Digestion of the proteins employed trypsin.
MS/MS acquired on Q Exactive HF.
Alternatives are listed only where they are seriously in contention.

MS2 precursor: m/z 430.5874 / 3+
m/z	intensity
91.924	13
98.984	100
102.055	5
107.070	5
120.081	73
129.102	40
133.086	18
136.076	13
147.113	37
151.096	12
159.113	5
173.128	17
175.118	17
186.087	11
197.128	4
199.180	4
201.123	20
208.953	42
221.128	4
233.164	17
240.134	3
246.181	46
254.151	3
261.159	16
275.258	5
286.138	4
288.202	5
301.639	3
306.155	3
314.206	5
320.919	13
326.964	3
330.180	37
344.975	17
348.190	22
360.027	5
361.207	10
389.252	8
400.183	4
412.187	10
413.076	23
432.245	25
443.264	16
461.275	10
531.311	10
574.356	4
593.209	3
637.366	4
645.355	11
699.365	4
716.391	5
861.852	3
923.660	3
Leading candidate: IFSLLANVADVK - 0.99
PTMs: none
Formula: C60H100N14O17
Matched intensity: 55%
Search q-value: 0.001
Peak annotations:
mz,ion
120.081,imm F
129.102,y1-18
147.113,y1
173.128,internal SL-28
186.087,internal AN
201.123,internal SL
233.164,a2
246.181,y2
261.159,b2
286.138,internal VAD
314.206,internal SLL
330.180,b3-18
348.190,b3
361.207,y3
400.183,internal NVAD
432.245,y4
443.264,b4-18
461.275,b4
531.311,y5
574.356,b5
645.355,y6
699.365,y7-17
716.391,y7